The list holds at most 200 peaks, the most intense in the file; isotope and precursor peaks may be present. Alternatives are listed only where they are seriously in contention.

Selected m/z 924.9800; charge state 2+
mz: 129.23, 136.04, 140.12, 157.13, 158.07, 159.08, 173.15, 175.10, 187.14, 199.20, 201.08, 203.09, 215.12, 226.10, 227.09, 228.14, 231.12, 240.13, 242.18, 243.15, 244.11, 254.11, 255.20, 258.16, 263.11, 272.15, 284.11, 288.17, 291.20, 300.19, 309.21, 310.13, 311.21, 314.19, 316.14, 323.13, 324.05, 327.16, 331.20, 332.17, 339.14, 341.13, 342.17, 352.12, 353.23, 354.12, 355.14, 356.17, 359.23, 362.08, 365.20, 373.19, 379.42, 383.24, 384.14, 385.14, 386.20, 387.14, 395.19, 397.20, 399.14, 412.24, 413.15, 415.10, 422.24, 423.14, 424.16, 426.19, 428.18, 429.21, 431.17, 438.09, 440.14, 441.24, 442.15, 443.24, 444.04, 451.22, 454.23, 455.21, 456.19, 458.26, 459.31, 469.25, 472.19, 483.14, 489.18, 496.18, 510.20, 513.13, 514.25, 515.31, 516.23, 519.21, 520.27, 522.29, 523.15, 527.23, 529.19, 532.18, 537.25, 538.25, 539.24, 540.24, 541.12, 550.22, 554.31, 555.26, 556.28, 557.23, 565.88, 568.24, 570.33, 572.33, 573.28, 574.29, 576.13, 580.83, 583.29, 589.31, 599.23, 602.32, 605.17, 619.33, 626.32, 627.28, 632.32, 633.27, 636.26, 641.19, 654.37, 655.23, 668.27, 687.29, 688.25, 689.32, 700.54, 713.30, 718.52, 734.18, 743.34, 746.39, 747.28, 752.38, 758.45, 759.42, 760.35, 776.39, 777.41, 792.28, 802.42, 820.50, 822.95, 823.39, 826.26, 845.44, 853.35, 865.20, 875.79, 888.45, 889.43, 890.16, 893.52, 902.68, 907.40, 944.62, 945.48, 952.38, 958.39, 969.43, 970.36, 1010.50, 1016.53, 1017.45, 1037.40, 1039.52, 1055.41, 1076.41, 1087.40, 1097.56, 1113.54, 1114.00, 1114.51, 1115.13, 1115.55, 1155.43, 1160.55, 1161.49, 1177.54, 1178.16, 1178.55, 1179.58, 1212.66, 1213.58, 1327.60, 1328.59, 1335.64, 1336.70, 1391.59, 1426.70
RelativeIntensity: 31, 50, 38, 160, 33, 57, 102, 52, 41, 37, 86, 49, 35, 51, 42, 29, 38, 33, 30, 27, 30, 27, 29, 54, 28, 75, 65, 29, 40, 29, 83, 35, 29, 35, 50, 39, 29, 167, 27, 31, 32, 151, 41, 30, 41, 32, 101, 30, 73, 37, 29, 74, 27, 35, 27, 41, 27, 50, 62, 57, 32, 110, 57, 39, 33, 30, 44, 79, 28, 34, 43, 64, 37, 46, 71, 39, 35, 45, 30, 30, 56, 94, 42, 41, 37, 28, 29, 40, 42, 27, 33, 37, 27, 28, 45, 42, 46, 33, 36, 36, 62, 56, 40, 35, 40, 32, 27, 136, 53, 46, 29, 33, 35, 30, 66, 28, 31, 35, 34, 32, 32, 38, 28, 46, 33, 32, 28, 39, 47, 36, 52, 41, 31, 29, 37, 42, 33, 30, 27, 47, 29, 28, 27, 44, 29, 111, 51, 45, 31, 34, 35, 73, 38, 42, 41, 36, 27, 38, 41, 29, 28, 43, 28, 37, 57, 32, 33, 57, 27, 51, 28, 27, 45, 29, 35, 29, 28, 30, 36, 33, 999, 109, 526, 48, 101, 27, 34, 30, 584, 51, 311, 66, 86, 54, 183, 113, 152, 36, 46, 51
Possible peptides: {"SLGTVDVPQEAFM(ox)AVLR": "99%"}
Formula: C81H133N21O26S; Precursor mass error: +0.2 ppm; Bond coverage: 10 of 16; Source protein: Elongation factor 4 (lepA, Q112D2); Position in protein: 583-599; Taxon: Trichodesmium erythraeum; Precursor neutral mass: 1847.945 Da; Order not shown by the fragments: S1-L2, V5-D6, P8-E10, F12-A14
Peak labels:
1177.54,y(10)
157.13,y(1)-H2O
341.13,b(4)-H2O
555.26,b(6)-H2O
173.15,a(2)
458.26,b(5) or y(4)
201.08,b(2)
359.23,b(4)
573.28,b(6)
258.16,b(3)
556.28,b(6)-H2O M+1
654.37,b(7)-H2O
175.10,y(1)
387.14,y(3)
752.38,y(6)
823.39,y(7)
1097.56,b(11)
240.13,b(3)-H2O
288.17,y(2)
574.29,b(6) M+1

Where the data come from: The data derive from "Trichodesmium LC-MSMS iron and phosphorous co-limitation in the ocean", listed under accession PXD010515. Biological source: Trichodesmium erythraeum IMS101. Conditions of this sample: strain: IMS101. Protease: trypsin. Spectrometer: Orbitrap Fusion. MS2 resolution: low (0.5 m/z tolerance).